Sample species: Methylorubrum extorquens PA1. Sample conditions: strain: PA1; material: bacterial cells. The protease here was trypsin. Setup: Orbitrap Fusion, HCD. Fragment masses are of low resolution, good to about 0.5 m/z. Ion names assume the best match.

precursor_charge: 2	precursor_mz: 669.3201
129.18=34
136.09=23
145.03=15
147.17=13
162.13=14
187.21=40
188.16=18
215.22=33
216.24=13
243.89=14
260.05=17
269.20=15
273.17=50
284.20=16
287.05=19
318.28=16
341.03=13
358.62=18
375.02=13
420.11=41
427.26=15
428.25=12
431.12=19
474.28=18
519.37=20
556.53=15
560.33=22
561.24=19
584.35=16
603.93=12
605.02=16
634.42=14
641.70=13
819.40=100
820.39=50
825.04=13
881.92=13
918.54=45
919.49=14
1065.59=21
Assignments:
- y1-H2O, 129.18
- b2, 145.03
- y1, 147.17
- b3, 273.17
- y3, 318.28
- b4, 420.11
- y4, 431.12
- b5, 519.37
- y5, 560.33
- y8, 819.40
- y8 M+1, 820.39
- y9, 918.54
- y9 M+1, 919.49
- y10, 1065.59
Match: SGQFVGSDELGNK (confidence 0.99)
Elemental formula: C56H88N16O22 | Monoisotopic mass: 1336.6259 Da | Mass error: -0.2 ppm | Explained intensity: 51% | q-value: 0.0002 | Observed mass: 1336.626 Da | Order taken from the database: S1-G2, G6-D8, G11-N12